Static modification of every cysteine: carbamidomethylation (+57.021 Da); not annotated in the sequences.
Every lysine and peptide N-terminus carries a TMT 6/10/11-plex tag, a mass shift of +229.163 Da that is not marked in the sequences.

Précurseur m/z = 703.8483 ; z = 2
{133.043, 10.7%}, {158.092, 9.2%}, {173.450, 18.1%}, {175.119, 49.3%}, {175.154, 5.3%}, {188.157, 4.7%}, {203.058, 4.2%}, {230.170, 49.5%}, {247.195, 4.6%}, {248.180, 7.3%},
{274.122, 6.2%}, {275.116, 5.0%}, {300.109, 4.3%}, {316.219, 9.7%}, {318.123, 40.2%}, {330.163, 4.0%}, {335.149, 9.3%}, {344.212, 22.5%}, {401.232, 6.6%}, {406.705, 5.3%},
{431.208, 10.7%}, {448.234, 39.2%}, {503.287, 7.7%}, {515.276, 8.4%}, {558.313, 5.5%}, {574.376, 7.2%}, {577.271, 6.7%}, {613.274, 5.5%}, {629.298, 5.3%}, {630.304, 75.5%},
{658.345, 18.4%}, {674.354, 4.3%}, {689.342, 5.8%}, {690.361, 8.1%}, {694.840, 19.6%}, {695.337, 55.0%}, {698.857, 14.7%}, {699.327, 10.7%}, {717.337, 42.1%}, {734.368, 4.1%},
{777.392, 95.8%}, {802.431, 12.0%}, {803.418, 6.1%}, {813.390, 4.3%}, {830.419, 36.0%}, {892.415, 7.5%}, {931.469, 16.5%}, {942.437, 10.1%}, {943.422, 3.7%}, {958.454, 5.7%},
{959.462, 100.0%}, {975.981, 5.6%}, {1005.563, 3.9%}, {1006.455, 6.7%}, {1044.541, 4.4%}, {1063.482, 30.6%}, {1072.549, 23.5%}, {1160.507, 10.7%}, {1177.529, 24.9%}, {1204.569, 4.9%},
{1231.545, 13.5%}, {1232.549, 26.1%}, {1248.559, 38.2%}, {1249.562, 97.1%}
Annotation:
imm. C(cam) 133.043
y_1-NH3+ 158.092
y_1+ 175.119
tag ion 230.170
internal IC 274.122
a_1+ 316.219
y_2-NH3+ 318.123
internal SLE 330.163
y_2+ 335.149
b_1+ 344.212
b_2+ 401.232
y_3-NH3+ 431.208
y_3+ 448.234
b_3+ 515.276
y_4+ 577.271
b_4-NH3+ 613.274
b_4+ 630.304
a_5+ 689.342
y_5+ 690.361
p-H2O++ 694.840
p-NH3++ 695.337
b_5-H2O+ 699.327
b_5+ 717.337
y_6+ 777.392
a_6+ 802.431
b_6-NH3+ 813.390
b_6+ 830.419
y_7+ 892.415
a_7+ 931.469
b_7-NH3+ 942.437
b_7+ 959.462
y_8+ 1006.455
y_9+ 1063.482
b_8+ 1072.549
What it could be:
1. NGNDSLEICR (99%)
Modified residues: only the fixed ones
Chemical formula: C53[13C]4H96N17[15N]O21S
Share of listed intensity explained: 70%
Cleavages seen: 9 of 9
Order not shown by the fragments: none

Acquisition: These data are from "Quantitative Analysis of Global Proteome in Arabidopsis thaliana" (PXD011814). Sample source (organism): Arabidopsis thaliana. The digest was prepared with trypsin. Fragment spectra were generated by HCD and measured on Q Exactive.